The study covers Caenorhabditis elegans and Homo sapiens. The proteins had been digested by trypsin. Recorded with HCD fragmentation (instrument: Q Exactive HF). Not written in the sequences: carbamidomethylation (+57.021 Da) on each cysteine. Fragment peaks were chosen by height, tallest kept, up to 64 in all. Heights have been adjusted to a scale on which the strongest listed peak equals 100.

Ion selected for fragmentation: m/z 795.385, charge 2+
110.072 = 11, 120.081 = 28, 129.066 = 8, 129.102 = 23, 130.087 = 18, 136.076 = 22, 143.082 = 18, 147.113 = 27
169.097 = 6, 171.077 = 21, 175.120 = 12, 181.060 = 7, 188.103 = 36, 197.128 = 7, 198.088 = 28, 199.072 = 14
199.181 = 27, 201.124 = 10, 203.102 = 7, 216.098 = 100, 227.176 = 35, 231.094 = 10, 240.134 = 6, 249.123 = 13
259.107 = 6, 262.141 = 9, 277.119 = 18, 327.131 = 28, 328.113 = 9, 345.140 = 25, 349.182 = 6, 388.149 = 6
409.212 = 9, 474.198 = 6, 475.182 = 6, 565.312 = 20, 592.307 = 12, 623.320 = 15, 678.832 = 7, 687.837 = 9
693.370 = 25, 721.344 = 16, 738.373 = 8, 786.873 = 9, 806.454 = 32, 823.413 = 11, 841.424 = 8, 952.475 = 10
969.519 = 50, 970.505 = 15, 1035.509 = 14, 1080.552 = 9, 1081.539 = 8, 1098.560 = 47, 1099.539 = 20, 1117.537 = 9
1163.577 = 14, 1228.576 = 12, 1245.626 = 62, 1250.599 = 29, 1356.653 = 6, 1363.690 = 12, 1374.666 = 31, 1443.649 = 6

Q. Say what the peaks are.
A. {"y(1) +K": 147.113, "y(2) +D": 262.141, "y(3) +F": 409.212, "y(4) +R": 565.312, "y(5) +Q": 693.370, "y(6) +L": 806.454, "y(7) +Y": 969.519, "y(8) +E": 1098.560, "y(9) +F": 1245.626, "y(9)^2+": 623.320, "y(10) +E": 1374.666, "y(10)^2+": 687.837, "y(11)^2+ +T": 738.373, "b(2) +NT": 216.098, "b(3) +E": 345.140, "b(11)": 1443.649, "y(1)-18": 129.102, "y(1)-17": 130.087, "y(7)-17": 952.475, "y(8)-18": 1080.552, "y(8)-17": 1081.539, "y(10)-18": 1356.653, "y(10)-18^2+": 678.832, "b(2)-18": 198.088, "b(2)-17": 199.072, "b(3)-18": 327.131, "b(3)-17": 328.113, "b(4)-18": 474.198, "b(4)-17": 475.182, "a(2)": 188.103, "p-17^2+": 786.873, "internal-EF-28": 249.123, "internal-EF-18": 259.107, "internal-EF": 277.119, "Imm-F": 120.081, "Imm-Y": 136.076}

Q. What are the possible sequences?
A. NTEFEYLQRFDK
Match probability: 99%
Next best: none